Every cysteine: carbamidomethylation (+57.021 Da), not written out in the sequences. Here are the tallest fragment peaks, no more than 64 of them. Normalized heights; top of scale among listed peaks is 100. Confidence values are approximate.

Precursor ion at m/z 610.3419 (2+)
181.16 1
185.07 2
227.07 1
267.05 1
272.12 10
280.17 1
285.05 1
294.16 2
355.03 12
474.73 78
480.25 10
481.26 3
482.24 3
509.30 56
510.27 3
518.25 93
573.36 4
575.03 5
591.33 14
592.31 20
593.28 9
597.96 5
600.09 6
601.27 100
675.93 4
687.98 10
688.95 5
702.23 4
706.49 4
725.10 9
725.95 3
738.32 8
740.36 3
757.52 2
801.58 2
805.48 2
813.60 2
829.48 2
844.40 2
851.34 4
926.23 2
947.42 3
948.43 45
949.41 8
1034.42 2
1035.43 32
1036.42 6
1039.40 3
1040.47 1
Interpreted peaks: y1 (181.16), y2 (294.16), y3 (480.25), y5 (738.32), y6 (851.34), y7 (948.43), y7²⁺ (474.73), y8 (1035.43), y8²⁺ (518.25), b2 (185.07), b3 (272.12), b5 (482.24), b7 (740.36), b9 (1039.40), y4-H2O (591.33), y4-NH3 (592.31), y8-H2O²⁺ (509.30), parent-H2O²⁺ (601.27), y3 iso1 (481.26), y7 iso1 (949.41), y8 iso1 (1036.42), b9 iso1 (1040.47)
Assignment: ALSPLEEWLR(+6.02) - 99%
Mods: a heavy SILAC label on R10 | Calculated mass: 1218.6704 Da | From protein: Valine--tRNA ligase (VARS1, P26640) | Position in protein: 138-147 | Observed mass: 1218.669 Da

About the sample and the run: In terms of species, the sample is from Homo sapiens. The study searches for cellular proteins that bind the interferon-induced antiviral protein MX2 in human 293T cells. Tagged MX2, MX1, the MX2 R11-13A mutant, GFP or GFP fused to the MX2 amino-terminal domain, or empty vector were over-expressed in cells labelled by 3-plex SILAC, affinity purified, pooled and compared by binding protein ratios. Experimental condition: strain: 293T; material: cell lysate; extract: streptavidin affinity purification. Digestion enzyme: trypsin. Analysis was carried out on LTQ Orbitrap Velos. The fragment scans are low resolution (about ±0.5 m/z).